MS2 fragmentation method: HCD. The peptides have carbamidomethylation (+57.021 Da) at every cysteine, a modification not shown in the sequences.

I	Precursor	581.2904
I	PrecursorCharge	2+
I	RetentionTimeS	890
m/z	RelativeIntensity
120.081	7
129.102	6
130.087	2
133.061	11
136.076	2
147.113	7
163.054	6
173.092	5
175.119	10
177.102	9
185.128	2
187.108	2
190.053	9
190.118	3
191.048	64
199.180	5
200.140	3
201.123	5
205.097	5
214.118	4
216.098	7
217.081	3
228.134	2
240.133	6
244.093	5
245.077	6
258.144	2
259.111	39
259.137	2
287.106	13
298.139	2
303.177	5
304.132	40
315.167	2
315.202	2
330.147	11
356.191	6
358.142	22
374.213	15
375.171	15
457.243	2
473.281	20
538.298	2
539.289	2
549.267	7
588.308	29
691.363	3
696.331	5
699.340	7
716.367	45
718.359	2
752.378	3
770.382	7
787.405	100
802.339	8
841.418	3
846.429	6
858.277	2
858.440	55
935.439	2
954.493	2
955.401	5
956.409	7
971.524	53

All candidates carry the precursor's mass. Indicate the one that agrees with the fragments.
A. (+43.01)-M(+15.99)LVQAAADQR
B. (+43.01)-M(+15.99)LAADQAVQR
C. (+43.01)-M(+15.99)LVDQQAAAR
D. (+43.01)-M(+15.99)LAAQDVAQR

D - (+43.01)-M(+15.99)LAAQDVAQR.

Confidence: 0.99
Assigned peaks: 175.12 y1, 303.18 y2, 374.21 y3, 473.28 y4, 588.31 y5, 716.37 y6, 787.41 y7, 858.44 y8, 971.52 y9, 191.05 b1, 304.13 b2, 375.17 b3, 699.34 y6-NH3, 770.38 y7-NH3, 841.42 y8-NH3, 954.49 y9-NH3, 240.13 b2-CH4SO, 163.05 a1, 185.13 internal-LA, 216.10 internal-QD-CO, 244.09 internal-QD